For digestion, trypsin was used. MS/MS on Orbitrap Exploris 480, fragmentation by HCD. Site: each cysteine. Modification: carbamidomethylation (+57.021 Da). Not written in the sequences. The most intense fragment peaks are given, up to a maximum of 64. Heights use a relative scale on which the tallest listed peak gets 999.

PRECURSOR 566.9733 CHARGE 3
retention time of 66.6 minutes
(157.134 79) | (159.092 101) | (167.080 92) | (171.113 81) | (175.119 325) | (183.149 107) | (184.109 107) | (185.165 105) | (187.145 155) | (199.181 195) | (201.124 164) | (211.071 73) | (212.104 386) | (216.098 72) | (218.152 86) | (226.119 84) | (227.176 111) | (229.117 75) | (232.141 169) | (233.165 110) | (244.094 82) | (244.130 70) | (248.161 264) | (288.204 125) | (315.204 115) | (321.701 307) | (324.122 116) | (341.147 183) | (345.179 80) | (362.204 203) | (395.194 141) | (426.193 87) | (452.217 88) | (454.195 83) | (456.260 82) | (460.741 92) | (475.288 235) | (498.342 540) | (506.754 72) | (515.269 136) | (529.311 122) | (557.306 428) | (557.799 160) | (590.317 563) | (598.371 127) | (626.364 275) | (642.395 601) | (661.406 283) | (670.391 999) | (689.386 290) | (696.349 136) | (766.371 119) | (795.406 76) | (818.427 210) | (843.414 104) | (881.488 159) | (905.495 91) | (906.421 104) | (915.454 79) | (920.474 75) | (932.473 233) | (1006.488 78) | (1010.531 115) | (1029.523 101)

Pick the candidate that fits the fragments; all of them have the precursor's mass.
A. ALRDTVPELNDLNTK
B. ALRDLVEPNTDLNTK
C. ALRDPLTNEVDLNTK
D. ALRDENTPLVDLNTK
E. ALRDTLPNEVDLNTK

E. Series b and y, matched ions: 6 for A, 5 for B, 10 for C, 8 for D and 14 for E.

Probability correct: 0.99
What each peak is:
157.134  a2
248.161  y2
341.147  internal-PNE
345.179  y3-NH3
362.204  y3
456.260  b4
475.288  y4
506.754  y9-NH3++
515.269  y9++
529.311  a5
557.306  b5
590.317  y5
642.395  a6
670.391  b6
689.386  y6
818.427  y7
881.488  b8
915.454  y8-NH3
932.473  y8
1010.531  b9
1029.523  y9